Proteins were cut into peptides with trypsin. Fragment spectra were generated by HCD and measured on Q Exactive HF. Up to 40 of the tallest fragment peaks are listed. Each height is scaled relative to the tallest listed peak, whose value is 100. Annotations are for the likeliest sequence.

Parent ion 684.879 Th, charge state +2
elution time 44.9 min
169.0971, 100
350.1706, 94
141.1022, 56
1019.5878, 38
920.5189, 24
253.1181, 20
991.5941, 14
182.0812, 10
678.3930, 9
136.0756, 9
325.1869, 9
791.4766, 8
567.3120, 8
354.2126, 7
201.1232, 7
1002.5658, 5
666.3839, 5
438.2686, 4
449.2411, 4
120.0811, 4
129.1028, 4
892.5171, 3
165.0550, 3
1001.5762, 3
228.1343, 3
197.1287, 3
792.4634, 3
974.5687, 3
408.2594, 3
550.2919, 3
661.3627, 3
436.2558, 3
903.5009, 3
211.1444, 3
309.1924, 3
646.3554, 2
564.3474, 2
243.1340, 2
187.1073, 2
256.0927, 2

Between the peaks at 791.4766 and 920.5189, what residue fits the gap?
Spacing 129.0423 -> glutamate (E), residue mass 129.0426.

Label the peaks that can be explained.
- y1 +Y, 182.0812
- y2 +A, 253.1181
- y3 +P, 350.1706
- y4 +V, 449.2411
- b4, 354.2126
- b6 +PL, 564.3474
- b7 +N, 678.3930
- b8 +L, 791.4766
- b9 +E, 920.5189
- b10 +V, 1019.5878
- b2-17, 169.0971
- b7-17, 661.3627
- b9-17, 903.5009
- b10-18, 1001.5762
- b10-17, 1002.5658
- a10, 991.5941
- int. VP, 197.1287
- int. PL, 211.1444
- int. LN, 228.1343
- int. LE, 243.1340
- int. PLN, 325.1869
- int. PLNL, 438.2686
- int. PLNLE, 567.3120
- int. PLNLEV, 666.3839
- Imm-Y, 136.0756

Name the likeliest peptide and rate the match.
KGPAPLNLEVPAY (confidence 99%)

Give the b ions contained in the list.
b4, b6, b7, b8, b9 and b10.